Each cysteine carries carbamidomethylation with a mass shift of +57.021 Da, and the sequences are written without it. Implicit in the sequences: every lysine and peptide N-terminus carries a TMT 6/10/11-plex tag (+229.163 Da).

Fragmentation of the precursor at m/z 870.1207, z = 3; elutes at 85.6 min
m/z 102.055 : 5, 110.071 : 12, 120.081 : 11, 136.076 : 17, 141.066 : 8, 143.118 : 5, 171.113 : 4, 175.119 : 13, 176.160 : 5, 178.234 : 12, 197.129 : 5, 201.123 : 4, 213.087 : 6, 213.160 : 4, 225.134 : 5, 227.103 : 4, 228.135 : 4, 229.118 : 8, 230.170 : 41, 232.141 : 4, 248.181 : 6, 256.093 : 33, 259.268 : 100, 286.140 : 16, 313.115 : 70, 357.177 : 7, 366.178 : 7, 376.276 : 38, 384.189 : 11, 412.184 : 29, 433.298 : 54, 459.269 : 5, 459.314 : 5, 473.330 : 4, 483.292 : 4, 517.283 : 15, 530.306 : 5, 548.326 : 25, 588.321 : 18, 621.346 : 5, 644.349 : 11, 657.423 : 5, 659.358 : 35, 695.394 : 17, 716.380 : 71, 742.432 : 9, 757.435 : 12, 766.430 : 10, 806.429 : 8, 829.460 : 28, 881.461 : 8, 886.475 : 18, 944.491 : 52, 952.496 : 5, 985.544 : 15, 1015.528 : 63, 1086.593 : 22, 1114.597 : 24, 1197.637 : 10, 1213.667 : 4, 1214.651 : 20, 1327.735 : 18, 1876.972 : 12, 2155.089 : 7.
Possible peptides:
1) TADAAGLDAVVLGDGTADAFN(+0.98)GK | high
Mods: deamidation on N21
Formula: C107[13C]8H184N26[15N]2O40
Precursor mass error: -1.2 ppm
Intensity explained: 51%
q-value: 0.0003
Precursor neutral mass: 2607.340 Da
Order not fixed by the main ion series: T1-D3, L12-T16
Annotated peaks: 120.081 is immonium F, 143.118 is int GL-CO, 171.113 is int GL, 201.123 is int LD-CO, 213.160 is int VL, 229.118 is int LD, 230.170 is whole tag, 286.140 is int GLD, 357.177 is int AGLD, 376.276 is y1, 433.298 is y2, 517.283 is b3, 548.326 is y3, 588.321 is b4, 659.358 is b5, 695.394 is y4, 716.380 is b6, 766.430 is y5, 829.460 is b7, 881.461 is y6, 944.491 is b8, 952.496 is y7, 1015.528 is b9, 1114.597 is b10, 1213.667 is b11

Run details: Derived from Bacillus subtilis PY79. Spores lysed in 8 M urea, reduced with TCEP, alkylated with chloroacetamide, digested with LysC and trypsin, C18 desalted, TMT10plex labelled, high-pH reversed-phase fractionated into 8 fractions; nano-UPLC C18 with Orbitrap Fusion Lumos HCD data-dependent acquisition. Conditions of this sample: strain: PY79; material: mature spores; extract: high pH reversed-phase peptide fraction; fraction: 2. Proteolysis: trypsin.